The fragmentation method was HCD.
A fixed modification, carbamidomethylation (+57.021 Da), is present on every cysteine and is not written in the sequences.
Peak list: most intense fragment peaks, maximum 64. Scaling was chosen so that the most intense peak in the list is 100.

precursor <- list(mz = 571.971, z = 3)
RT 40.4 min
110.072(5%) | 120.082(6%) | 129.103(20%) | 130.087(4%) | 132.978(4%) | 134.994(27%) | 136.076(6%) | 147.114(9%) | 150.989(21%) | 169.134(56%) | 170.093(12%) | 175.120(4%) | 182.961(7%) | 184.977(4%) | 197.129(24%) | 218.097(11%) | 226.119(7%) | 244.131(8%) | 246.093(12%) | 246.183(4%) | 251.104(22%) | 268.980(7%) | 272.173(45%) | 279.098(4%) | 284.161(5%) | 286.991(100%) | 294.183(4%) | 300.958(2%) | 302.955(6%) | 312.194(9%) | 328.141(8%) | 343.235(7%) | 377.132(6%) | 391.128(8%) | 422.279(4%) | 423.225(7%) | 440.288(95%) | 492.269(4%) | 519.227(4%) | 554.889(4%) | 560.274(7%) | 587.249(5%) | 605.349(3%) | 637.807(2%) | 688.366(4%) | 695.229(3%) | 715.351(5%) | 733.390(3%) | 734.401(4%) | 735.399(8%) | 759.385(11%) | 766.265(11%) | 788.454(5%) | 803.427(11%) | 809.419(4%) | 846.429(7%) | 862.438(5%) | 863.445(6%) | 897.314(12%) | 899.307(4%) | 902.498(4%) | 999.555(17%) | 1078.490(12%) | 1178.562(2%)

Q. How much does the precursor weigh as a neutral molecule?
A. Multiplying (m/z − 1.00728) by 3 gives a neutral mass of 1712.891 Da.

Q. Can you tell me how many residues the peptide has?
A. 16 residues.

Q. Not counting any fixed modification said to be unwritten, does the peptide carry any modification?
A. None to report.

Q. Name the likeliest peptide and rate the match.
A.
- PVSGMDKPVFTDPPVK (very high, 99%)

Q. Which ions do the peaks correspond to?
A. immonium F (120.082); y1-H2O (129.103); y1-NH3 (130.087); y1 (147.114); a2 (169.134); b2 (197.129); internal VSG-H2O (226.119); internal VSG (244.131); y2 (246.183); b3 (284.161); internal PPV (294.183); y3 (343.235); internal SGMD (391.128); y4-H2O (422.279); y4 (440.288); internal PVFTD (560.274); b6 (587.249); b12^2+ (637.807); b7 (715.351); y14^2+ (759.385); y7 (803.427); y8 (902.498); y9 (999.555)

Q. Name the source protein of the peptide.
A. Peptidyl-prolyl cis-trans isomerase NIMA-interacting 4 (PIN4, Q9Y237), residues 102 to 117.